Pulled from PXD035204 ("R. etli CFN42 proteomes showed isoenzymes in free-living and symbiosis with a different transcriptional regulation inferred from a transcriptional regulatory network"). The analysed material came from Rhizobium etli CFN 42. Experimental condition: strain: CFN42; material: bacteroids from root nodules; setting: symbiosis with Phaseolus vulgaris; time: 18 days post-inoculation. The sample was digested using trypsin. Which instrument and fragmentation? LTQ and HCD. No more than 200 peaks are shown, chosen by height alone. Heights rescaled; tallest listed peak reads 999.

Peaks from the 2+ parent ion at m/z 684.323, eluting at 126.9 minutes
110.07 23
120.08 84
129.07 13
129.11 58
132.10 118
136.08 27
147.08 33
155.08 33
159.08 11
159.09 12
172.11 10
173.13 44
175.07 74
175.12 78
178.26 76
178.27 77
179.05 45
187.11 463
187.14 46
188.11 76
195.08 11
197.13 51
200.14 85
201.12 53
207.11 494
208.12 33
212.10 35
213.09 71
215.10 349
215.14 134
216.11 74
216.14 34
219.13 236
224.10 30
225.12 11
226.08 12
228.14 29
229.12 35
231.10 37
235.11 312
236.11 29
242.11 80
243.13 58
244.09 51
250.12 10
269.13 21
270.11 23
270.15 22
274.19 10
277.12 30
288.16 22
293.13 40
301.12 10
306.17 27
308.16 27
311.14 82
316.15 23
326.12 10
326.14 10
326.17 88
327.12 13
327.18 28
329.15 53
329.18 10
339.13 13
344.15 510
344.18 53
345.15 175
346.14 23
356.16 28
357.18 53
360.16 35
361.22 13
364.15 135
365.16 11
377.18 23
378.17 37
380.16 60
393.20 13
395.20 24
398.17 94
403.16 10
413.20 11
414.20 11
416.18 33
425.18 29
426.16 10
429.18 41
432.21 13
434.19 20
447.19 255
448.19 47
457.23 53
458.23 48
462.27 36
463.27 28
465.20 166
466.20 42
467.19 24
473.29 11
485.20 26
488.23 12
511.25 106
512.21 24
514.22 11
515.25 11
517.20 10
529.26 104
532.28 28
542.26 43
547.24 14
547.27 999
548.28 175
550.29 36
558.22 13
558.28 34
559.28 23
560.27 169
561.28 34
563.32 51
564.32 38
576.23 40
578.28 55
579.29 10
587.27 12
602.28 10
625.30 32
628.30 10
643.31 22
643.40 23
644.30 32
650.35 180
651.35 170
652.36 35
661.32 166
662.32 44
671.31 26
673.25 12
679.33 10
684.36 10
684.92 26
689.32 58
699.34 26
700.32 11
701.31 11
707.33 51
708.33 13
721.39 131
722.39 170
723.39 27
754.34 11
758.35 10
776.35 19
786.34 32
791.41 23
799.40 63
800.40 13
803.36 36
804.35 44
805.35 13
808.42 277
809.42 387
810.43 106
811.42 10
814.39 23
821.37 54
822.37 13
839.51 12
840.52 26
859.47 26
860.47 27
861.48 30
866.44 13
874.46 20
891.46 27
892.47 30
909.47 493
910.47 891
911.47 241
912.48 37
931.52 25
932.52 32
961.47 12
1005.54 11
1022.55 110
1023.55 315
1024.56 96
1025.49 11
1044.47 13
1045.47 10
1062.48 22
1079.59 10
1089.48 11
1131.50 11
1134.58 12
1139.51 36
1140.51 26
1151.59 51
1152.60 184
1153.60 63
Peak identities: y6 at 547.27; a2 at 207.11; b2 at 235.11; b4-H2O at 447.19; y2 at 219.13; y6 13C at 548.28; b5-H2O at 560.27; b4 at 465.20; y7 at 661.32; b3 at 364.15; y1 at 132.10; y6-H2O at 529.26; int ENPG at 398.17; int ETI-H2O at 326.17; imm. F at 120.08; int PGS at 242.11; b6-H2O at 689.32; b5 at 578.28; b7 at 821.37; int PGSS at 329.15; int IEN at 357.18; y2-H2O at 201.12; int ETI at 344.18; b6 at 707.33; b4-H2O 13C at 448.19; b7-NH3 at 804.35; y7 13C at 662.32; b4 13C at 466.20; int FET at 378.17; b7-H2O at 803.36; a5 at 550.29; int FET-H2O at 360.16; b5-H2O 13C at 561.28; int PGSSS at 416.18; a2 13C at 208.12; y7-NH3 at 644.30; int PGS-H2O at 224.10; b2 13C at 236.11; int ETI-H2O 13C at 327.18; int NPGS at 356.16; y3 at 306.17; b3-H2O at 346.14; b10 at 1062.48; y7-H2O at 643.31; y3-H2O at 288.16; int NPG at 269.13; b6 13C at 708.33; y5-H2O at 432.21; b7-NH3 13C at 805.35; b10-H2O at 1044.47; y4 at 393.20; b7 13C at 822.37; b3 13C at 365.16; b11-H2O at 1131.50; a6 at 679.33; b5 13C at 579.29
Proposed sequence: SFETIENPGSSSL
Assignment confidence: 99%
Modified residues: none; Share of listed intensity explained: 35%; Bonds covered: 10 of 12; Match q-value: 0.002; Observed mass: 1366.631 Da; Residues the ladder does not order: S1-F2, P8-G9